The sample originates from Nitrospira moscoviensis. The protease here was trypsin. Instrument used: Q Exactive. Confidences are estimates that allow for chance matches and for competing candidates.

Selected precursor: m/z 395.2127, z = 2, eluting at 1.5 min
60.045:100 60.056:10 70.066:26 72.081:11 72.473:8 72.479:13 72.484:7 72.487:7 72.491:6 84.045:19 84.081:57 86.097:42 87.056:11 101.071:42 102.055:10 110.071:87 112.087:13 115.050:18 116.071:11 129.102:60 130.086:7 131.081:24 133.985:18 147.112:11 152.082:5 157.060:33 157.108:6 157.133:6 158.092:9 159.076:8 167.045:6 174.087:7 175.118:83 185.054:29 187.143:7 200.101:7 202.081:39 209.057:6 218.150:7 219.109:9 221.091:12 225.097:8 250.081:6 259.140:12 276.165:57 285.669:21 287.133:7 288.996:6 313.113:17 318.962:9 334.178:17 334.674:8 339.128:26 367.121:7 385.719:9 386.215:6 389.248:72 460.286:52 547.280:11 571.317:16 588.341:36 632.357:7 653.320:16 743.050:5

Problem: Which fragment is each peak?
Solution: 175.118: y1 +R, 276.165: y2 +T, 389.248: y3 +L, 460.286: y4 +A, 588.341: y5 +Q, 202.081: b2 +SN, 157.108: y1-H2O, 158.092: y1-NH3, 259.140: y2-NH3, 571.317: y5-NH3, 285.669: y5-H2O²⁺, 185.054: b2-NH3, 313.113: b3-NH3, 60.045: a1, 174.087: a2, 200.101: int. QA, 84.045: imm. Q-NH3, 86.097: imm. L/I, 87.056: imm. N, 101.071: imm. Q, 112.087: imm. R-NH3

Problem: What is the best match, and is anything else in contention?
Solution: SNQALTR
ID confidence: 0.99